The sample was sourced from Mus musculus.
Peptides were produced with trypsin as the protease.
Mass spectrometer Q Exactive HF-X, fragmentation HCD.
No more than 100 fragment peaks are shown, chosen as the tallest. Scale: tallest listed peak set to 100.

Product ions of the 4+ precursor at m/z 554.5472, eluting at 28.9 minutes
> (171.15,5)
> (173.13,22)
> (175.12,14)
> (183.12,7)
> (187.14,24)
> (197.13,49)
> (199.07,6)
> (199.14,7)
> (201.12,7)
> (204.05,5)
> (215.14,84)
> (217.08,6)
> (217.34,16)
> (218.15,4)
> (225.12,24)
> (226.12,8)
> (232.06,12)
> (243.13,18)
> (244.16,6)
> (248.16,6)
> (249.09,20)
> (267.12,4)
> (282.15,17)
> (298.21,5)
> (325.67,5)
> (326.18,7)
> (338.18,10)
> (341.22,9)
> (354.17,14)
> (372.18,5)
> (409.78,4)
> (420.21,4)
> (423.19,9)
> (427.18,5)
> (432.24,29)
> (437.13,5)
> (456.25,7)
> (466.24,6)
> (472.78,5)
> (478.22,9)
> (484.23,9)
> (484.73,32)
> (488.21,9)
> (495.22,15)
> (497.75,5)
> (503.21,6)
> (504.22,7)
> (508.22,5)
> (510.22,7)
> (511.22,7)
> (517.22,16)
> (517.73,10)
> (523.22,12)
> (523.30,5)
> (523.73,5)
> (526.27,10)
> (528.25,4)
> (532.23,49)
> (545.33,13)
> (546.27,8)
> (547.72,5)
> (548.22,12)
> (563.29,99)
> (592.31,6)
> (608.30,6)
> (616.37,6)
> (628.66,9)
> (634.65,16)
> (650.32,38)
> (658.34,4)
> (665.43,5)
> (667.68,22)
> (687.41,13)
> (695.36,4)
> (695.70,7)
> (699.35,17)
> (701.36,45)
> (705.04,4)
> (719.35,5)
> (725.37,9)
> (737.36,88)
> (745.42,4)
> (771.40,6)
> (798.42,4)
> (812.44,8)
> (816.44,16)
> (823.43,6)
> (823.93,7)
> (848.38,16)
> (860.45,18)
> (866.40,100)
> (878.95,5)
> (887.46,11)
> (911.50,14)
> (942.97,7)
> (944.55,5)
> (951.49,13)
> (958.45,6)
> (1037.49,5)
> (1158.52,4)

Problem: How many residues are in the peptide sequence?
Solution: Length: 21 residues.

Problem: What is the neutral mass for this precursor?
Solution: 2214.160 Da, where the mass equals 4 times (m/z − 1.00728).

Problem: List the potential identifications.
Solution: ITVQQGRTGNSEKEAALPSTK
Confidence: 99%
Alternative assignments: none in contention

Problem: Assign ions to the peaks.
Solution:
563.29 b11-17^2
215.14 b2
197.13 b2-18
701.36 y20^3
432.24 y4
187.14 a2
667.68 y19^3
816.44 y8
634.65 y18^3
951.49 y18^2
545.33 y5
687.41 y7
887.46 y17^2
942.97 y18-17^2
823.93 y16^2 M+1
823.43 y16^2
616.37 y6
248.16 y2
472.78 y9^2
944.55 y9
878.95 y17-17^2
798.42 y8-18
Probable second peptide in the scan: EIESSPQYR [z=2] - y1 175.12, b2 243.13, y2 338.18, y3 466.24, y5 650.32, y6 737.36, y7 866.40